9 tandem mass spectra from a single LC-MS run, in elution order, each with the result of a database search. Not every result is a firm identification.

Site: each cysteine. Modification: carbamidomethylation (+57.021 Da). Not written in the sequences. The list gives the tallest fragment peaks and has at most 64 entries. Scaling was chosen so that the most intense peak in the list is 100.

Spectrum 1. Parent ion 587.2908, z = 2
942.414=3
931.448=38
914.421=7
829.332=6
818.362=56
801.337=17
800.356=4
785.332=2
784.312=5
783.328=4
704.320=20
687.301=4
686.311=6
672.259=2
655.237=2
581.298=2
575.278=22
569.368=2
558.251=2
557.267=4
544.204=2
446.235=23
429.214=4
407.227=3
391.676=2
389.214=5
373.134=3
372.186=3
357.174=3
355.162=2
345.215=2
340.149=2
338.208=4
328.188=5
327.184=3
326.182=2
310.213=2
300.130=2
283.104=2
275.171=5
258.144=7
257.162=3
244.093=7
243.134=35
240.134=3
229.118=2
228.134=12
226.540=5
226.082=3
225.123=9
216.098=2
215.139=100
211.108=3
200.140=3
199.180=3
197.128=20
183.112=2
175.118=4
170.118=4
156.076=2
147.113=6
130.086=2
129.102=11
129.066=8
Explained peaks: y1-18 at 129.102, y1-17 at 130.086, y1 at 147.113, internal-IN-28 at 200.140, a2 at 215.139, internal-NE-28 at 216.098, b2-18 at 225.123, internal-NE-18 at 226.082, internal-IN at 228.134, b2 at 243.134, internal-NE at 244.093, y2-18 at 257.162, y2-17 at 258.144, y2 at 275.171, internal-GNQ at 300.130, b3-18 at 338.208, internal-INE at 357.174, y3-17 at 372.186, internal-NEE at 373.134, y3 at 389.214, y4 at 446.235, y5-18 at 557.267, y5-17 at 558.251, y5 at 575.278, b5-18 at 581.298, y6-18 at 686.311, y6-17 at 687.301, y6 at 704.320, y7-18 at 800.356, y7-17 at 801.337, y7 at 818.362, y8-17 at 914.421, y8 at 931.448
Ranked matches:
1. EIINEEGNQK (near certain, 99%)
Matched intensity: 79%
Bonds covered: 8 of 9

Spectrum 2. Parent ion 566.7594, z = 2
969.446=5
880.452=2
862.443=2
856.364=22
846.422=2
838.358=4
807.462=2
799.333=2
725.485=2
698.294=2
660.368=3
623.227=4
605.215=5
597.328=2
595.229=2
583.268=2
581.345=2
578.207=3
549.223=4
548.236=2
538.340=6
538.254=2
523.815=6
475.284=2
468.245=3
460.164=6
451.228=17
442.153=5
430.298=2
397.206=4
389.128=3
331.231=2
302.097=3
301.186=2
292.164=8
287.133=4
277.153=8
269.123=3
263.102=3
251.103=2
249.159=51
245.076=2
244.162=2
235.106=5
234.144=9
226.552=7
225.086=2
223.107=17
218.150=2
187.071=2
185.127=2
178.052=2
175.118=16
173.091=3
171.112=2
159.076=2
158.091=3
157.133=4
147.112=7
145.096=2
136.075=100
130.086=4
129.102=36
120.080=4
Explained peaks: y1-18 at 129.102, y1-17 at 130.086, imm Y at 136.075, y1 at 147.112, b2 at 235.106, y4 at 468.245, y5 at 583.268, y6 at 698.294, y7 at 799.333, y9 at 969.446
Ranked matches:
1. YAVTDDYTGK (very likely, 85%)
2. something else (long shot, 15%)
Matched intensity: 37%
Bonds covered: 7 of 9

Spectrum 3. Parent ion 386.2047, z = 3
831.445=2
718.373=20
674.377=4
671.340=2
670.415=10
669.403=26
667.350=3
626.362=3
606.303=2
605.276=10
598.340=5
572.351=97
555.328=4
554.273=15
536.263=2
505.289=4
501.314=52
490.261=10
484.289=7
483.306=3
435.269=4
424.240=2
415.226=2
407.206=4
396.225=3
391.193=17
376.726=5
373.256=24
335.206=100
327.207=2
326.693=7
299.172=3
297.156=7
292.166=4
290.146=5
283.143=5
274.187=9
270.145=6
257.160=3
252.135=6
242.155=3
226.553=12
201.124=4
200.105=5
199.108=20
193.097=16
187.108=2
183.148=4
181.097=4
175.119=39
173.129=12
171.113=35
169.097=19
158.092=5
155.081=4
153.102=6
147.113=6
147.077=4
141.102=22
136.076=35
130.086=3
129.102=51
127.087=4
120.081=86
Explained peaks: imm F at 120.081, imm Y at 136.076, y1-17 at 158.092, y1 at 175.119, a2 at 283.143, y2 at 290.146, y3 at 391.193, y7-17^2 at 415.226, y4 at 490.261, b5 at 667.350, y6 at 718.373
Ranked matches:
1. FYKLDVTDR (likely, 80%)
2. something else (long shot, 20%)

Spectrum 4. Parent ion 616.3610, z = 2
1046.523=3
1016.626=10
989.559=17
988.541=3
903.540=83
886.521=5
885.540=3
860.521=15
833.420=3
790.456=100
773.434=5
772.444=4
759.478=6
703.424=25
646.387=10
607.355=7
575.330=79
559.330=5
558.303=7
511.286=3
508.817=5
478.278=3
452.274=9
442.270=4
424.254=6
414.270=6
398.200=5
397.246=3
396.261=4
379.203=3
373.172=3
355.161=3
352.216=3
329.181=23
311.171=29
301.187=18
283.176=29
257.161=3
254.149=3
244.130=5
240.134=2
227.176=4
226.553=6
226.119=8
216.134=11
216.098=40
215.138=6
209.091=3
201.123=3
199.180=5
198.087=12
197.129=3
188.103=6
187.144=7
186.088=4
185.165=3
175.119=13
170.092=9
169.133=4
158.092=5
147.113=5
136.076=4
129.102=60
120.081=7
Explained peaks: imm F at 120.081, y1-17 at 158.092, internal-PV-28 at 169.133, y1 at 175.119, internal-TI-28 at 187.144, a3 at 188.103, internal-PV at 197.129, b3-18 at 198.087, internal-IL-28 at 199.180, internal-LS at 201.123, internal-TI at 215.138, b3 at 216.098, internal-SK at 216.134, internal-IL at 227.176, internal-PVG at 254.149, a4 at 301.187, b4-18 at 311.171, b4 at 329.181, y6^2 at 352.216, a5 at 414.270, b5-18 at 424.254, b5 at 442.270, y8^2 at 452.274, y4 at 478.278, y9^2 at 508.817, b6-18 at 511.286, y5-17 at 558.303, y5 at 575.330, p-18^2 at 607.355, y6 at 703.424, y7-18 at 772.444, y7-17 at 773.434, y7 at 790.456, y8-17 at 886.521, y8 at 903.540, y9 at 1016.626
Ranked matches:
1. GGTILSKPVGFR (near certain, 99%)
Matched intensity: 71%
Bonds covered: 7 of 11

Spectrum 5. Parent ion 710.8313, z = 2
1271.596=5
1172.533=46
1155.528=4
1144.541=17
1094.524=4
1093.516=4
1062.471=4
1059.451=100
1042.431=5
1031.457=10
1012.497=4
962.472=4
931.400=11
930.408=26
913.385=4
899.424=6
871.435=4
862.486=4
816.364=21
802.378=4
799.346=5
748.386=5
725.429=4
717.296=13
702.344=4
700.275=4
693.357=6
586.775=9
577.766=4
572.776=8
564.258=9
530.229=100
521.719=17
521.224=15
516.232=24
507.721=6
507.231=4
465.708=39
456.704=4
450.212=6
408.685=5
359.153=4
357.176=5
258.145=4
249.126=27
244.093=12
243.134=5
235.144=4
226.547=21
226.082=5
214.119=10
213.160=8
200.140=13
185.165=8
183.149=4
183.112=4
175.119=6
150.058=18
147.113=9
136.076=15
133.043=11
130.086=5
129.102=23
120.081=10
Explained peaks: a1 at 133.043, y1 at 150.058, internal-LV-28 at 185.165, internal-LV at 213.160, internal-VN at 214.119, internal-NE-18 at 226.082, internal-EL at 243.134, internal-NE at 244.093, y2 at 249.126, internal-NEL at 357.176, b6^2 at 359.153, b7^2 at 408.685, b8-18^2 at 456.704, b8^2 at 465.708, b9-18^2 at 521.224, b9-17^2 at 521.719, b9^2 at 530.229, b10-18^2 at 577.766, b10^2 at 586.775, b6-17 at 700.275, b6 at 717.296, b7-17 at 799.346, b7 at 816.364, b8-17 at 913.385, b8 at 930.408, a9 at 1031.457, b9-17 at 1042.431, b9 at 1059.451, a10 at 1144.541, b10 at 1172.533, b11 at 1271.596
Ranked matches:
1. CPSRTDVNELVM (near certain, 99%)
Matched intensity: 70%
Bonds covered: 6 of 11

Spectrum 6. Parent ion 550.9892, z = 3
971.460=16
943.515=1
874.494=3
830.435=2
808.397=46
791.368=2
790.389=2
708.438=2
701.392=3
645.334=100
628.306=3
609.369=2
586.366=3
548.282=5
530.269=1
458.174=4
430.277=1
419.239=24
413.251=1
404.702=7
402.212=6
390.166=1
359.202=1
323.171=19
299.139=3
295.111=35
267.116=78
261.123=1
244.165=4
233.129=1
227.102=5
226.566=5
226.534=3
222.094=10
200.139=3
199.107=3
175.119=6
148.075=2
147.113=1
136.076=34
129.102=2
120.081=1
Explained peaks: y1 at 175.119, b4 at 413.251, y4 at 430.277, y6 at 586.366, b6 at 609.369, y7 at 701.392, b7 at 708.438, y8 at 830.435, y9 at 943.515
Ranked matches:
1. NKGIPVVLEDGVVVGR (very likely, 90%)
Matched intensity: 5%
Bonds covered: 8 of 15

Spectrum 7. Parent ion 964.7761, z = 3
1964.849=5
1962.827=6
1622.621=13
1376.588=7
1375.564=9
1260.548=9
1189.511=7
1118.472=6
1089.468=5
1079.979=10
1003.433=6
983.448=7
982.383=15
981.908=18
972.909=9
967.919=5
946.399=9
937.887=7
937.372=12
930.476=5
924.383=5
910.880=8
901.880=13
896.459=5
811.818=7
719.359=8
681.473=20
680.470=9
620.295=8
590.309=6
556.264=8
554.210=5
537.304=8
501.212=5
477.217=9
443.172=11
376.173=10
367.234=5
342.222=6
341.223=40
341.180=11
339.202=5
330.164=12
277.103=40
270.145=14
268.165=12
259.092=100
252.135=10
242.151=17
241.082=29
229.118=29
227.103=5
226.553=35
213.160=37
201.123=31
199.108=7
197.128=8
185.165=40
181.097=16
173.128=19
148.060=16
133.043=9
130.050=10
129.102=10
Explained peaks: -
Ranked matches: no confident match

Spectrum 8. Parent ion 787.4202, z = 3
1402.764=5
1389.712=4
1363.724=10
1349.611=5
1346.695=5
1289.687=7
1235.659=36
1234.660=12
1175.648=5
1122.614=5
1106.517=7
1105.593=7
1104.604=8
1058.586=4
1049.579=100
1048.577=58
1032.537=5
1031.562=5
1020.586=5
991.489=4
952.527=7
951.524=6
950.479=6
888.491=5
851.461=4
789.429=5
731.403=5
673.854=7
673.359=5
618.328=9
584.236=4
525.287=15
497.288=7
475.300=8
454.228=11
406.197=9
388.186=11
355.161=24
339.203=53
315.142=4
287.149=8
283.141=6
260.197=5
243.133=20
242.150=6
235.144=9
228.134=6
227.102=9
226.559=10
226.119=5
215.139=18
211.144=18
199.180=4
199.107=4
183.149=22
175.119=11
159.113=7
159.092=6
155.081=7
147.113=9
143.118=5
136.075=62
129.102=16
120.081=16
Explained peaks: y1-18 at 129.102, imm Y at 136.075, y1 at 147.113, a2 at 215.139, b2 at 243.133, y2 at 260.197, internal-PEQ at 355.161, b3-18 at 388.186, b3 at 406.197, internal-VPEQ at 454.228, y10 at 1104.604, y11 at 1175.648, y12 at 1289.687, y13 at 1402.764
Ranked matches:
1. ELYVPEQVLNAGT(-h2o)TQYQLALK (long shot, 15%)
2. ELYVPEQVLNAGTT(-h2o)QYQLALK (long shot, 15%)
3. something else (likely, 70%)

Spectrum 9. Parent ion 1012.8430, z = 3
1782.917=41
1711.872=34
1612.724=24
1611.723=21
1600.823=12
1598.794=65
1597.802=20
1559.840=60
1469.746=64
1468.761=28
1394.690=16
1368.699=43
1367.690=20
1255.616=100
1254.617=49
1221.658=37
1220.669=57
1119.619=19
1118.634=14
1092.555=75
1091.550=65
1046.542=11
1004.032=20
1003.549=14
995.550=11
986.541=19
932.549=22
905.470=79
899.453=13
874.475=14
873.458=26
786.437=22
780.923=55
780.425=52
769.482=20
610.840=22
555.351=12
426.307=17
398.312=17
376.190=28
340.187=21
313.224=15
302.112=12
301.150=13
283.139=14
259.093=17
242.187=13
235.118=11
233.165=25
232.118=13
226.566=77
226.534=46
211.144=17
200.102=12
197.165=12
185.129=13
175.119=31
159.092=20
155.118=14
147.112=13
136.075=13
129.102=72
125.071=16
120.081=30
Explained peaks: imm F at 120.081, y1-18 at 129.102, y1 at 147.112, imm W at 159.092, a2 at 233.165, b3 at 376.190, y11^2 at 610.840, y14^2 at 780.425, y14^2+i at 780.923, y7 at 786.437, y8 at 873.458, y9 at 986.541, y11 at 1220.669, y14 at 1559.840
Ranked matches:
1. LFDWETNQNVMVPLEPHLSPIENSVK (very likely, 90%)
Matched intensity: 27%
Bonds covered: 7 of 25

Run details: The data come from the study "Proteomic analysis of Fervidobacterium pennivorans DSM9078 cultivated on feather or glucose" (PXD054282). The material is from Fervidobacterium pennivorans DSM 9078. Sample conditions: strain: DSM 9078; genome: CP003260. Protease for the digest: trypsin. Instrument used: Orbitrap Exploris 480.